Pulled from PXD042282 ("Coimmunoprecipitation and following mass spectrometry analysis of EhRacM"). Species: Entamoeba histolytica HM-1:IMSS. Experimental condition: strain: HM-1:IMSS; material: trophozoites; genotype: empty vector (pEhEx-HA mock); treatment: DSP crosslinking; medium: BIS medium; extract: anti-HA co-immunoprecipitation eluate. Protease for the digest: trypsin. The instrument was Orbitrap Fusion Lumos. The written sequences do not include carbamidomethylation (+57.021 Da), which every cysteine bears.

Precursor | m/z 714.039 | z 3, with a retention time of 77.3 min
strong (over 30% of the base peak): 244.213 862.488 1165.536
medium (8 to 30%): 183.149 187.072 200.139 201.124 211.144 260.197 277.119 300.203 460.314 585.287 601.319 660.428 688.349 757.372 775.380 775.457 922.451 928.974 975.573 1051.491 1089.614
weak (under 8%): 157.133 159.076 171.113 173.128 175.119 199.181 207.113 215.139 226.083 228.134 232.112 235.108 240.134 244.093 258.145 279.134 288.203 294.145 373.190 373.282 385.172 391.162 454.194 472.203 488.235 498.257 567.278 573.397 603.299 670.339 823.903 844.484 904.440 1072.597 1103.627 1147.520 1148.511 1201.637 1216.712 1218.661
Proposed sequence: KEETLSSFENISDSLSLIK, probability 99%
Modifications: none | Theoretical neutral mass: 2139.0947 Da | Intensity explained: 69% | Protein: Proteasome regulatory subunit, putative (EHI_200220, C4M7M7) | Position in protein: 146-164 | Organism: Entamoeba histolytica
Fragment annotation:
| m/z | ion |
|---|---|
| 862.488 | y_8 |
| 1165.536 | b_10 |
| 775.457 | y_7 |
| 775.380 | b_7 |
| 1051.491 | b_9 |
| 922.451 | b_8 |
| 660.428 | y_6 |
| 757.372 | b_7-H2O |
| 1089.614 | y_10 |
| 260.197 | y_2 |
| 460.314 | y_4 |
| 601.319 | b_5 |
| 975.573 | y_9 |
| 200.139 | internal-NI-CO |
| 201.124 | internal-LS |
| 277.119 | internal-FE |
| 688.349 | b_6 |
| 226.083 | internal-EN-H2O |
| 1148.511 | b_10-NH3 |
| 244.093 | internal-EN |
| 670.339 | b_6-H2O |
| 235.108 | internal-SF |
| 373.282 | y_3 |
| 1072.597 | y_10-NH3 |
| 207.113 | internal-SF-CO |
| 173.128 | internal-LS-CO |
| 240.134 | b_2-H2O |
| 904.440 | b_8-H2O |
| 1218.661 | y_11 |
| 391.162 | internal-FEN |
| 258.145 | b_2 |
| 488.235 | b_4 |
| 844.484 | y_8-H2O |
| 1147.520 | b_10-H2O |
| 215.139 | internal-TL |
| 1201.637 | y_11-NH3 |
| 228.134 | internal-NI |
| 573.397 | y_5 |